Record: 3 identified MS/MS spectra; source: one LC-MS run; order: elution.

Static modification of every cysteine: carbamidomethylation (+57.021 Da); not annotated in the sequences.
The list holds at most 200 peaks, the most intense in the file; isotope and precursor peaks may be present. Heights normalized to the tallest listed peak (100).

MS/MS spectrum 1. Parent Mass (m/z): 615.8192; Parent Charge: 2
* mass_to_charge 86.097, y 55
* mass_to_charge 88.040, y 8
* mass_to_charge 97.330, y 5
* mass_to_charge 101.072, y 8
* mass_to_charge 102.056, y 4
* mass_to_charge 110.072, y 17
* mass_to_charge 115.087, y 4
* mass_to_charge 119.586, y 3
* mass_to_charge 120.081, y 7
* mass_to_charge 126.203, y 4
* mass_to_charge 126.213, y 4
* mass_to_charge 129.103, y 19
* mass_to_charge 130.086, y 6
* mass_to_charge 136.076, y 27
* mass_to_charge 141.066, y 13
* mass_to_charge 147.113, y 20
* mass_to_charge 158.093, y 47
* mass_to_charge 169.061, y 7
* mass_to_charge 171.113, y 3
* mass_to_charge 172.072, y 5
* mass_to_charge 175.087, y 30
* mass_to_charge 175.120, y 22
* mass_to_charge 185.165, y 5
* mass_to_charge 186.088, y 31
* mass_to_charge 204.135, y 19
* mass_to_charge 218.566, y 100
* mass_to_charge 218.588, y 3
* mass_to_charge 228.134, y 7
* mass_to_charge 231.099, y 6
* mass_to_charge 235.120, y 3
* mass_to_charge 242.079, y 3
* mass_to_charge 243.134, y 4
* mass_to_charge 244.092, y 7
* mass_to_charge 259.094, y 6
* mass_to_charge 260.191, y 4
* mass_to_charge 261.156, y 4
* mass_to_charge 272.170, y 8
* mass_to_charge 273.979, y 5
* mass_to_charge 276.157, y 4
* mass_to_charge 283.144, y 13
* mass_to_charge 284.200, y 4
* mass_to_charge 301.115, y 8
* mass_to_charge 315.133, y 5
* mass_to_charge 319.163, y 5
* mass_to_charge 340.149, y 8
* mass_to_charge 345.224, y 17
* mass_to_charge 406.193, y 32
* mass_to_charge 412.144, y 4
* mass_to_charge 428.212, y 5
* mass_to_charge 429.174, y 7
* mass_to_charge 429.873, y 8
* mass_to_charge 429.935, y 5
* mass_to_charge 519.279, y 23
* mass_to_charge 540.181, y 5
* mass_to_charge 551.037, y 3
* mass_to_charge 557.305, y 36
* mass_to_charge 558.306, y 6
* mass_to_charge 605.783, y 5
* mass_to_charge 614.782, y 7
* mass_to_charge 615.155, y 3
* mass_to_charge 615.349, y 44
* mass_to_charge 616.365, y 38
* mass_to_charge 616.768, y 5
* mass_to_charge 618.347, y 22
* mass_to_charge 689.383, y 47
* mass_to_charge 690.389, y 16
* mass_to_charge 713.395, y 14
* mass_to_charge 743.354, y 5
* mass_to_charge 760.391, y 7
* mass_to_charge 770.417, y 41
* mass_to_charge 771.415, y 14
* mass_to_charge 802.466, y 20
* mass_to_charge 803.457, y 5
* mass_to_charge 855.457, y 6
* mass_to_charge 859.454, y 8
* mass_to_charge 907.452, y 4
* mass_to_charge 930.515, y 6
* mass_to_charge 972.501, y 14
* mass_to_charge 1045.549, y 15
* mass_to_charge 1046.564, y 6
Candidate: NADQIAVLSDGK
P(correct): 0.99
Cleavages seen: 10 of 11
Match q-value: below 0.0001
Residues whose order the peaks leave open: N1-A2
Fragment annotation: 86.097 (immonium L/I), 88.040 (immonium D), 101.072 (immonium Q), 129.103 (y1-H2O), 130.086 (y1-NH3), 147.113 (y1), 158.093 (a2), 169.061 (b2-NH3), 186.088 (b2), 204.135 (y2), 301.115 (b3), 315.133 (int. ADQ), 319.163 (y3), 406.193 (y4), 412.144 (b4-NH3), 428.212 (int. ADQI), 429.174 (b4), 519.279 (y5), 618.347 (y6), 689.383 (y7), 690.389 (y7 isotope), 802.466 (y8), 1045.549 (y10)

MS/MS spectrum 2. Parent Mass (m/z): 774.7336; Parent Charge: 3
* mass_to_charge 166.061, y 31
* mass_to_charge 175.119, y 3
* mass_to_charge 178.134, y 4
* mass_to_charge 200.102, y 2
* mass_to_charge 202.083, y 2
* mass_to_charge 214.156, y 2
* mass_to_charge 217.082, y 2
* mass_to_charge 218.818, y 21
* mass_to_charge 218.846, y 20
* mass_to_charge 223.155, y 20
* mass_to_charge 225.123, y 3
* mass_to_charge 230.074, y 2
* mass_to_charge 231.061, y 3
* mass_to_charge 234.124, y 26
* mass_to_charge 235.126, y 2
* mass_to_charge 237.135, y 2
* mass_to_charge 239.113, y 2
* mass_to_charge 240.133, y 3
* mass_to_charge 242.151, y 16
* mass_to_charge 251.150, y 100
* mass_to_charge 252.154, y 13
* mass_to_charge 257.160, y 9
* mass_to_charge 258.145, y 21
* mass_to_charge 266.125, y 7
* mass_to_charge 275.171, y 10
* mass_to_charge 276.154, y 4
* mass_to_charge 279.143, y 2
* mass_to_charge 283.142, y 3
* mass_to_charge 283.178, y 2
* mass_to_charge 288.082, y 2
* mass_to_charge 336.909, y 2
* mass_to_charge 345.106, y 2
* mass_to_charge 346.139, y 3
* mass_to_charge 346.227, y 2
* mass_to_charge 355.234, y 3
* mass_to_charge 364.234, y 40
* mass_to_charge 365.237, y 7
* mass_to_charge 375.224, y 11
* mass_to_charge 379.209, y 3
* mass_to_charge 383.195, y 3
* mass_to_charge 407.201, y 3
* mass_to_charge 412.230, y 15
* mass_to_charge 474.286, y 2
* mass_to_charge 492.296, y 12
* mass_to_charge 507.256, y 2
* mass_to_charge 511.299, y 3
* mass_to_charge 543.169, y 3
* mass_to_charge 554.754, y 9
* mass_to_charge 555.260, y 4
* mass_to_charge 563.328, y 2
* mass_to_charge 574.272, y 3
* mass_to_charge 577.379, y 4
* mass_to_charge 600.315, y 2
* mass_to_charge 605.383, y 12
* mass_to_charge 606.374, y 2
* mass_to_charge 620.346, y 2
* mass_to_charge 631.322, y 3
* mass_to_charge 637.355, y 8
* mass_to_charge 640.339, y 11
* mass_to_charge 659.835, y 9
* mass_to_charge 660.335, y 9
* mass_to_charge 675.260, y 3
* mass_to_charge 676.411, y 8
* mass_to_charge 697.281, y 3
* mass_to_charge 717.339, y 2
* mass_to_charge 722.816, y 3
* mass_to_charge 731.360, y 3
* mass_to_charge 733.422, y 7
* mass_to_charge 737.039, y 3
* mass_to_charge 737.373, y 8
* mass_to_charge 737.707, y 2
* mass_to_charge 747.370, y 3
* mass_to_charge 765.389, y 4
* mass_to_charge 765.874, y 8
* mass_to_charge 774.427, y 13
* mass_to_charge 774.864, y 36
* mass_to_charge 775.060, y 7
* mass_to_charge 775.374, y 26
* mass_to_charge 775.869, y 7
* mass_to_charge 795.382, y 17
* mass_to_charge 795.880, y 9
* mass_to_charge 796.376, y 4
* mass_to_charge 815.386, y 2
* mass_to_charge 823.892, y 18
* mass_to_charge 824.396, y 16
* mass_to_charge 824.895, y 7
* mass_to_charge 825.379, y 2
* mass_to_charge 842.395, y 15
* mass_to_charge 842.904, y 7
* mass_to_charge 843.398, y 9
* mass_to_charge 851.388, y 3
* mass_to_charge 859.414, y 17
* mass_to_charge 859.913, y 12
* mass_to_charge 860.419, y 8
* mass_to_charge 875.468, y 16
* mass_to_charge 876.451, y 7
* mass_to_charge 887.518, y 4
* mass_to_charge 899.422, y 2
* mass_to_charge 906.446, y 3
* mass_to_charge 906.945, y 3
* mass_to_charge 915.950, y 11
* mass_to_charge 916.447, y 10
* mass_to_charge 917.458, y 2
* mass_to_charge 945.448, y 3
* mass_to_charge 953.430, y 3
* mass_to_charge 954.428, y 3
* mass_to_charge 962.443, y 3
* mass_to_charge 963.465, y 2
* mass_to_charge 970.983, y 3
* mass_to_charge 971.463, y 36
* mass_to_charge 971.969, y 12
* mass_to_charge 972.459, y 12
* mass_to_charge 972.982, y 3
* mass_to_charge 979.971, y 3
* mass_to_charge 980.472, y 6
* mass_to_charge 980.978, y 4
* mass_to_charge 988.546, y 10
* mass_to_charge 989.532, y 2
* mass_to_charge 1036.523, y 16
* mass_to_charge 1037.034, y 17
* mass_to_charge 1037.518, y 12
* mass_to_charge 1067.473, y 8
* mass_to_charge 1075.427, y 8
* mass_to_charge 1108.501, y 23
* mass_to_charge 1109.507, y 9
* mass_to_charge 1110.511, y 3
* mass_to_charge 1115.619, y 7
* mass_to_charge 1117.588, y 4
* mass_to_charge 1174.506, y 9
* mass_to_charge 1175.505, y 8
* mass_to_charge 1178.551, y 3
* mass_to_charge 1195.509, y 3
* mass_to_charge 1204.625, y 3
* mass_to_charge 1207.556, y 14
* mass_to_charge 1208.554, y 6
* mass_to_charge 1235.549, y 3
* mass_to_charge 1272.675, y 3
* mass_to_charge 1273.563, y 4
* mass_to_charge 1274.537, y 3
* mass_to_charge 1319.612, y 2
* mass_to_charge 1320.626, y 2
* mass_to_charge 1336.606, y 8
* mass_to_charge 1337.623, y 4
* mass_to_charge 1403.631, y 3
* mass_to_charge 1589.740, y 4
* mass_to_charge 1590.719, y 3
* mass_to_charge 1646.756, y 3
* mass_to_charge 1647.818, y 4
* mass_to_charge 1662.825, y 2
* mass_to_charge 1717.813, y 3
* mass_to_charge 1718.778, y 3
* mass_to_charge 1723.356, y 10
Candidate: IHIQLAGPGVEVHESDEVHQK
P(correct): 0.99
Cleavages seen: 16 of 20
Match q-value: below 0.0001
Residues whose order the peaks leave open: P8-G9, H13-E14, S15-D16, Q20-K21
Fragment annotation: 214.156 (int. IQ-CO), 217.082 (int. ES), 223.155 (a2), 237.135 (int. VH), 242.151 (int. IQ), 251.150 (b2), 252.154 (b2 isotope), 257.160 (y2-H2O), 258.145 (y2-NH3), 266.125 (int. HQ), 275.171 (y2), 283.142 (int. AGPG), 346.227 (b3-H2O), 355.234 (int. IQL), 364.234 (b3), 365.237 (b3 isotope), 379.209 (int. HIQ), 412.230 (y3), 474.286 (b4-H2O), 492.296 (b4), 511.299 (y4), 554.754 (y9++), 555.260 (y9++ isotope), 577.379 (a5), 605.383 (b5), 640.339 (y5), 676.411 (b6), 733.422 (b7), 737.039 (y20+++), 795.382 (y14++), 795.880 (y14++ isotope), 796.376 (y14++ 2nd isotope), 815.386 (y15-NH3++), 823.892 (y15++), 824.396 (y15++ isotope), 824.895 (y15++ 2nd isotope), 825.379 (y7-NH3), 842.395 (y7), 843.398 (y7 isotope), 859.414 (y16++), 859.913 (y16++ isotope), 860.419 (y16++ 2nd isotope), 887.518 (b9), 906.446 (b17++), 906.945 (b17++ isotope), 915.950 (y17++), 916.447 (y17++ isotope), 953.430 (y8-H2O), 954.428 (y8-NH3), 970.983 (y18-H2O++), 971.463 (y18-NH3++), 971.969 (y18-NH3++ isotope), 979.971 (y18++), 980.472 (y18++ isotope), 980.978 (y18++ 2nd isotope), 1036.523 (y19++), 1037.034 (y19++ isotope), 1108.501 (y9), 1109.507 (y9 isotope), 1110.511 (y9 2nd isotope), 1115.619 (b11), 1207.556 (y10), 1208.554 (y10 isotope), 1336.606 (y11), 1589.740 (y14), 1646.756 (y15), 1717.813 (y16)
Likely also present: DDGGSEITHYVVEK [z=2] - 231.061 (b2), 276.154 (y2), 288.082 (b3), 345.106 (b4), 375.224 (y3), 637.355 (y5), 988.546 (y8), 1075.427 (b10), 1117.588 (y9), 1174.506 (b11), 1204.625 (y10), 1273.563 (b12)

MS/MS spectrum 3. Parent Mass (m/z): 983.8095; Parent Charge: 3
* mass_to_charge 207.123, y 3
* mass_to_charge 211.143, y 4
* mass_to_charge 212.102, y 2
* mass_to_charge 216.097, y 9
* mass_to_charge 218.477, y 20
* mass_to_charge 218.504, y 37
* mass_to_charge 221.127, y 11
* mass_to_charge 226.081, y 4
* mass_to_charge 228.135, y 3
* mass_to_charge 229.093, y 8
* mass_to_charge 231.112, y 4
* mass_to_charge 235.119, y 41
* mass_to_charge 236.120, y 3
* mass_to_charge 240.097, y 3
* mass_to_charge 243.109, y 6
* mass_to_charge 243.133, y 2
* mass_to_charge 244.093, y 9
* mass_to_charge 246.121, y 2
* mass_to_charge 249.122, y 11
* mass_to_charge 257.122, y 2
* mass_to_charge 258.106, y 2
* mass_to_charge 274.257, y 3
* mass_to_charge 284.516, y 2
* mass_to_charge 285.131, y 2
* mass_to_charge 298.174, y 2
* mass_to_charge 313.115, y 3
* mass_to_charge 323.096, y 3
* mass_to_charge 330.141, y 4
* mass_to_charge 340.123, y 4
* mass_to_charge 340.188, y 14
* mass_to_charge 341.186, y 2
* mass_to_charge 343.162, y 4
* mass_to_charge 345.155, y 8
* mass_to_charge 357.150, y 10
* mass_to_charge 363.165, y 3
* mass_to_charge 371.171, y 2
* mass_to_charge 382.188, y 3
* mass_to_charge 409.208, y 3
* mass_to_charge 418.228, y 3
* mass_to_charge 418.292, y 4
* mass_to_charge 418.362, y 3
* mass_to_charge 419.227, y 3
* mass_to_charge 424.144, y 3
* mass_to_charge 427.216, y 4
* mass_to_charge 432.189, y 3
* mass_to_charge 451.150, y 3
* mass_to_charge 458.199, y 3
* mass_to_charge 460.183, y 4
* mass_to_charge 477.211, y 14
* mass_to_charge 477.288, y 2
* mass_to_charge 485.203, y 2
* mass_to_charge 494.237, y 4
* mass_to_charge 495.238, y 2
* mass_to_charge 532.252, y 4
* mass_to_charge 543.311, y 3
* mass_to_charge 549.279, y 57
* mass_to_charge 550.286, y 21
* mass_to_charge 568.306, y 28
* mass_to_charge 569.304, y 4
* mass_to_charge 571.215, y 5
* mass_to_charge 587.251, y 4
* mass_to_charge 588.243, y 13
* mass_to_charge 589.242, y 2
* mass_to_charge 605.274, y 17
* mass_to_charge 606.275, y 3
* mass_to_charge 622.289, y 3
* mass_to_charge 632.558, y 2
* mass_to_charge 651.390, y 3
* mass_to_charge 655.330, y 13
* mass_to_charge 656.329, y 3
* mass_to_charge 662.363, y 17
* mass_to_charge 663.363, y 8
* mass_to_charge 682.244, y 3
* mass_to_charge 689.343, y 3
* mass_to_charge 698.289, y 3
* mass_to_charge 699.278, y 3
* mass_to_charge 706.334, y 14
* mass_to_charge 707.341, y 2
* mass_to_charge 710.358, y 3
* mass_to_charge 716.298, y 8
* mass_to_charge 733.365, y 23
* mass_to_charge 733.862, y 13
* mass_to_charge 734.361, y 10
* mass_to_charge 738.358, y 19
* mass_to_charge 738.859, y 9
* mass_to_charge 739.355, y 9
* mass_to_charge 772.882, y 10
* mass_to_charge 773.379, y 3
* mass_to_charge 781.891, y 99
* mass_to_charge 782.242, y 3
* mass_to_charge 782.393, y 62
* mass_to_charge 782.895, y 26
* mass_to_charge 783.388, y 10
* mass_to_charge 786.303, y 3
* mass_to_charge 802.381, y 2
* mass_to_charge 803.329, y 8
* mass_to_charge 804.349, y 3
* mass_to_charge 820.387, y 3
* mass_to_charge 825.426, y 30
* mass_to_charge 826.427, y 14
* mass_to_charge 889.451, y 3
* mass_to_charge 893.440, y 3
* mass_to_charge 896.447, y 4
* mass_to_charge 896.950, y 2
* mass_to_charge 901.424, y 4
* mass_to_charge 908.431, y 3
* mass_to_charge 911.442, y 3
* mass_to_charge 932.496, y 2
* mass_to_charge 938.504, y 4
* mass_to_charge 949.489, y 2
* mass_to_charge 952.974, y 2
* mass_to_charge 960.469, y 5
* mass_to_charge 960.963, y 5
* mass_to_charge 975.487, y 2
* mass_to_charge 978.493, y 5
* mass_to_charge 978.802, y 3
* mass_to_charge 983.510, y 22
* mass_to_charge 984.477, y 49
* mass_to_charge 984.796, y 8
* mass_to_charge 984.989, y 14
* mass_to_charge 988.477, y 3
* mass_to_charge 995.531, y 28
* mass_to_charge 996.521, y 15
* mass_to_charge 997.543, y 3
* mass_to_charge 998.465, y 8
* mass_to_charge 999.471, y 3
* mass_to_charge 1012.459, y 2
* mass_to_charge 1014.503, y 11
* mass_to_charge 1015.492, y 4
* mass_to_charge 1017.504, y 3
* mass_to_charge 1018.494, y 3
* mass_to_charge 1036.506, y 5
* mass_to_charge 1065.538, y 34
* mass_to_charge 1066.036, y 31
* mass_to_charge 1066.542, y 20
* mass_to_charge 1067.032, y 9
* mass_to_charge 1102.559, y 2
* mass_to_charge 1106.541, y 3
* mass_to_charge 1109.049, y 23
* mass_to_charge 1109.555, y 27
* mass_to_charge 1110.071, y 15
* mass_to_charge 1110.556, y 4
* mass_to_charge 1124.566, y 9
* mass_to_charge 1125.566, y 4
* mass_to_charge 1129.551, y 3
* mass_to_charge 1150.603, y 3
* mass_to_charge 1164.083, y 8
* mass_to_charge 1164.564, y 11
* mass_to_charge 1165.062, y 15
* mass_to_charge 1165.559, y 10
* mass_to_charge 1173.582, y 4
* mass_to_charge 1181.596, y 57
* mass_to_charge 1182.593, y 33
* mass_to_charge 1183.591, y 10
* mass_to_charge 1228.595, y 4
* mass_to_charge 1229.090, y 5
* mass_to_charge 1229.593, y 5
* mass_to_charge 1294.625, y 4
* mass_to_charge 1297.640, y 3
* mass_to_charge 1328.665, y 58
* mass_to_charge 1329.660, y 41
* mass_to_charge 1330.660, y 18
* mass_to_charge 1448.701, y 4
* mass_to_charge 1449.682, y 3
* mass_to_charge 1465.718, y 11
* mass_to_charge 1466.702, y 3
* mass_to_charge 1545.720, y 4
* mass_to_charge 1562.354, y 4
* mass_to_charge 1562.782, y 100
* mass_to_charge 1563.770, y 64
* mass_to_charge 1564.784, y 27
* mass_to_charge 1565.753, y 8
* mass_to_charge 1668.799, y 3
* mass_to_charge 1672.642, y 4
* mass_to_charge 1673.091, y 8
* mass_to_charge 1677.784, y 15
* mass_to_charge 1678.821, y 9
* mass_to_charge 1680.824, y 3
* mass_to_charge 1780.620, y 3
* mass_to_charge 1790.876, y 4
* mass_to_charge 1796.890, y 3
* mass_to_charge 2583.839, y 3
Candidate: FTNNQQSPLELDPHFGEGIYLPNYR
P(correct): 0.99
Cleavages seen: 19 of 24
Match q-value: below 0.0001
Residues whose order the peaks leave open: F1-T2, P8-L9, P22-R25
Fragment annotation: 207.123 (int. PH-CO), 211.143 (int. PL), 212.102 (int. PN), 216.097 (int. TN), 221.127 (a2), 226.081 (int. GEG-H2O), 229.093 (int. NN), 231.112 (b2-H2O), 235.119 (int. PH), 236.120 (int. PH isotope), 243.109 (int. NQ), 243.133 (int. LE), 244.093 (int. GEG), 249.122 (b2), 257.122 (int. QQ), 298.174 (int. SPL), 330.141 (int. TNN), 340.188 (int. PLE), 345.155 (b3-H2O), 357.150 (int. NNQ), 363.165 (b3), 371.171 (int. NQQ), 382.188 (int. PHF), 427.216 (int. SPLE), 458.199 (int. TNNQ), 460.183 (b4-NH3), 477.211 (b4), 532.252 (y4-NH3), 549.279 (y4), 550.286 (y4 isotope), 587.251 (b5-H2O), 588.243 (b5-NH3), 589.242 (b5-NH3 isotope), 605.274 (b5), 606.275 (b5 isotope), 662.363 (y5), 663.363 (y5 isotope), 716.298 (b6-NH3), 733.365 (y12++), 733.862 (y12++ isotope), 734.361 (y12++ 2nd isotope), 772.882 (y13-H2O++), 773.379 (y13-H2O++ isotope), 781.891 (y13++), 782.393 (y13++ isotope), 782.895 (y13++ 2nd isotope), 802.381 (b14-H2O++), 803.329 (b7-NH3), 825.426 (y6), 826.427 (y6 isotope), 938.504 (y7), 960.469 (y16++), 960.963 (y16++ isotope), 978.493 (y8-NH3), 995.531 (y8), 1065.538 (y18++), 1066.036 (y18++ isotope), 1066.542 (y18++ 2nd isotope), 1109.049 (y19++), 1109.555 (y19++ isotope), 1124.566 (y9), 1125.566 (y9 isotope), 1164.083 (y20-H2O++), 1164.564 (y10-NH3), 1165.559 (y10-NH3 isotope), 1181.596 (y10), 1182.593 (y10 isotope), 1183.591 (y10 2nd isotope), 1228.595 (y21-NH3++), 1229.090 (y21-NH3++ isotope), 1229.593 (y21-NH3++ 2nd isotope), 1297.640 (b23-H2O++), 1328.665 (y11), 1329.660 (y11 isotope), 1330.660 (y11 2nd isotope), 1448.701 (y12-NH3), 1465.718 (y12), 1466.702 (b13-H2O), 1562.782 (y13), 1677.784 (y14), 1790.876 (y15)

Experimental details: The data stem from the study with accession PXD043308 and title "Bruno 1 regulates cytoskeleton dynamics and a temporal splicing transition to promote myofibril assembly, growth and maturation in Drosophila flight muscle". Sample species: Drosophila melanogaster. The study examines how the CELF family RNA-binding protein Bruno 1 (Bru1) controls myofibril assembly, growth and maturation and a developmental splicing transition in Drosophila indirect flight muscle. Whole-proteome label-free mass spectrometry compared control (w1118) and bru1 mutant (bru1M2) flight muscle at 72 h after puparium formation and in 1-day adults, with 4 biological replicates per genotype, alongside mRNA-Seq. Proteins were proteolysed with trypsin. Instrument and fragmentation method: Q Exactive HF, HCD.